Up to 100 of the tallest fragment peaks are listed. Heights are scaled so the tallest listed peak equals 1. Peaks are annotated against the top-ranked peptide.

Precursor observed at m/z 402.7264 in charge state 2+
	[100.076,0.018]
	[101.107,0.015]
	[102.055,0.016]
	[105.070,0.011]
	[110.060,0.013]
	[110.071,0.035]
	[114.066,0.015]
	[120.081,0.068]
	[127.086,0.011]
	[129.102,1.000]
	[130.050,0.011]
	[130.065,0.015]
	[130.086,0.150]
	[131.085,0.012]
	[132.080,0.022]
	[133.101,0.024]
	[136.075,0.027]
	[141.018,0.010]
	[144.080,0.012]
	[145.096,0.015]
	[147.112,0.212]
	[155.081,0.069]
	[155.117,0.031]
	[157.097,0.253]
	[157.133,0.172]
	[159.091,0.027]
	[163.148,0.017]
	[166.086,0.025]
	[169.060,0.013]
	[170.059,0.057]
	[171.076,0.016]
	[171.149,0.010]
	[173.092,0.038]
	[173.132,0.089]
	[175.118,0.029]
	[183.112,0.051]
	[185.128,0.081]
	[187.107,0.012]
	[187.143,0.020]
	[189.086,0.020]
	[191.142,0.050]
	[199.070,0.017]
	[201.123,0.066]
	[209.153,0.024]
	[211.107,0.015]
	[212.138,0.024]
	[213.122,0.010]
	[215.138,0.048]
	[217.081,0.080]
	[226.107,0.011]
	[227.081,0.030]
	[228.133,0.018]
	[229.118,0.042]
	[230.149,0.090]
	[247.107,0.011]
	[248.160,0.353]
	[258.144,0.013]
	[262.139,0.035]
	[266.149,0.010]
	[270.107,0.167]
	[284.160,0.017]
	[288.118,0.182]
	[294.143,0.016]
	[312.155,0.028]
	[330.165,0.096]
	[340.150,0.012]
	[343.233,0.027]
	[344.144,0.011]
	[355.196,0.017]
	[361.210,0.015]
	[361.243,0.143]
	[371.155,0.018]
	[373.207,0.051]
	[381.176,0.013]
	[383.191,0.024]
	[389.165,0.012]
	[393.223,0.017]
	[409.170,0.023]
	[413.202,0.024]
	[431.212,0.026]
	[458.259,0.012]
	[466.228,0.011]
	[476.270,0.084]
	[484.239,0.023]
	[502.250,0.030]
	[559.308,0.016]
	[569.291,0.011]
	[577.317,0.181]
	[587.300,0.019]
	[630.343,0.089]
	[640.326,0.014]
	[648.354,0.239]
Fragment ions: 147.112 (y(1)); 248.160 (y(2)); 361.243 (y(3)); 476.270 (y(4)); 577.317 (y(5)); 648.354 (y(6)); 157.097 (b(1)); 228.133 (b(2)); 130.086 (y(1)-17); 230.149 (y(2)-18); 343.233 (y(3)-18); 458.259 (y(4)-18); 559.308 (y(5)-18); 630.343 (y(6)-18); 640.326 (b(6)-18); 129.102 (a(1)); 145.096 (int AT-28); 155.081 (int AT-18); 173.092 (int AT); 187.143 (int LT-28); 189.086 (int TD-28); 199.070 (int TD-18); 201.123 (int DL-28); 215.138 (int LT); 217.081 (int TD); 229.118 (int DL); 270.107 (int ATD-18); 288.118 (int ATD); 312.155 (int TDL-18); 330.165 (int TDL); 431.212 (int TDLT); 101.107 (K immonium)
Leading candidate: (carb)-LATDLTK [fairly high]
Modified residues: carbamylation on the N-terminus
Formula: C34H61N9O13
Monoisotopic mass: 803.4389 Da
Explained intensity: 71%
Protein: Albumin (Alb, A0A0G2JSH5)
Protein positions: 272-278
Organism: Rattus norvegicus
Residues the ladder does not order: none

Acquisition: The sample analysed here came from Rattus norvegicus. Conditions of this sample: method: nanoLC-MS/MS, data-dependent acquisition, label-free. enzyme=trypsin.